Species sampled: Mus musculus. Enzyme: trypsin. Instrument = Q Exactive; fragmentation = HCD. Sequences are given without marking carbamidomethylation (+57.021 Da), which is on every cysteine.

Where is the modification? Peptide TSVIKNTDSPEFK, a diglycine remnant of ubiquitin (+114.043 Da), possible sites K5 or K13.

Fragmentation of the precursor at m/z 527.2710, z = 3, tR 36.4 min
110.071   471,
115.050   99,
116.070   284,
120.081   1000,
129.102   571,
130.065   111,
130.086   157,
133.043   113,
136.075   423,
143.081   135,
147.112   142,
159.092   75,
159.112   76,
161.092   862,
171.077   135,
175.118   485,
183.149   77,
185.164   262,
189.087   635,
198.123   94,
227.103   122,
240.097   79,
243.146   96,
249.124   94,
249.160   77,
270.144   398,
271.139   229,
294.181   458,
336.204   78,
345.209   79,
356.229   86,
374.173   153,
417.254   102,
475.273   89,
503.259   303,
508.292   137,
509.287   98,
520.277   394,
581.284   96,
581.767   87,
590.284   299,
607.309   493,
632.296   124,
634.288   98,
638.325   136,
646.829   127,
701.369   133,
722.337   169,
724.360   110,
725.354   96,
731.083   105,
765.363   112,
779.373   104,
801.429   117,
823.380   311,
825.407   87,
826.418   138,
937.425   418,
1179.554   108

Ion evidence (y2 at 294.181, y4 at 520.277 and y5 at 607.309) fits K5, not K13. The modified residue is K5: TSVIK[GG]NTDSPEFK.

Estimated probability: 99%
Peak assignments: 147.112 is y1; 294.181 is y2; 520.277 is y4; 607.309 is y5; 722.337 is y6; 823.380 is y7; 937.425 is y8; 1179.554 is y9; 590.284 is y9 2+; 646.829 is y10 2+; 189.087 is b2; 129.102 is y1-H2O; 130.086 is y1-NH3; 581.284 is y9-H2O 2+; 581.767 is y9-NH3 2+; 171.077 is b2-H2O; 270.144 is b3-H2O; 161.092 is a2; 227.103 is int(PE); 356.229 is int(IK[GG]); 374.173 is int(PEF); 120.081 is Imm-F